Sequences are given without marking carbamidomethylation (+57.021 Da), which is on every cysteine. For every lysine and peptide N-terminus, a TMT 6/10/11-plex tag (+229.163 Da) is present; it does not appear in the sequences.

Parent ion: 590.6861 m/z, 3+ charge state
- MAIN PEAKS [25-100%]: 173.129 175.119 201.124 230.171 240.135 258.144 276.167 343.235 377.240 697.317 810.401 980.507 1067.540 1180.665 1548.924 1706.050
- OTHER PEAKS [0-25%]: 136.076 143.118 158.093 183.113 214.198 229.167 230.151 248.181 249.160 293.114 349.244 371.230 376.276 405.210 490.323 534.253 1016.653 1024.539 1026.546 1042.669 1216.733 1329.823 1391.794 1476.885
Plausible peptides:
* FISSPM[Oxidation]KEK - 0.90
Calculated mass: 1769.0366 Da | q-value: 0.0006 | From protein: Cation-independent mannose-6-phosphate receptor (IGF2R, P11717) | Protein's organism: Homo sapiens
Fragment annotation: 230.171 (intact tag), 377.240 (b1), 376.276 (y1), 1042.669 (y5-CH4SO), 349.244 (a1), 1216.733 (y7-CH4SO), 490.323 (b2), 1329.823 (y8-CH4SO)

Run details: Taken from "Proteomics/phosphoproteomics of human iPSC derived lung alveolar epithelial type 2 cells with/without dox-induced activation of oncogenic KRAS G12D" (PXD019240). The sample comes from Homo sapiens. Recorded for this sample: strain: iPSC line with NKX2-1 GFP and SFTPC tdTomato reporters; material: iPSC-derived alveolar epithelial type 2 cells; genotype: doxycycline-inducible KRAS G12D in AAVS1; extract: whole proteome; tmt mix: doxycycline vs vehicle. Digestion protease: trypsin. Instrument: Q Exactive HF-X. Fragments with a clear isotope pattern were recalculated as singly charged ions.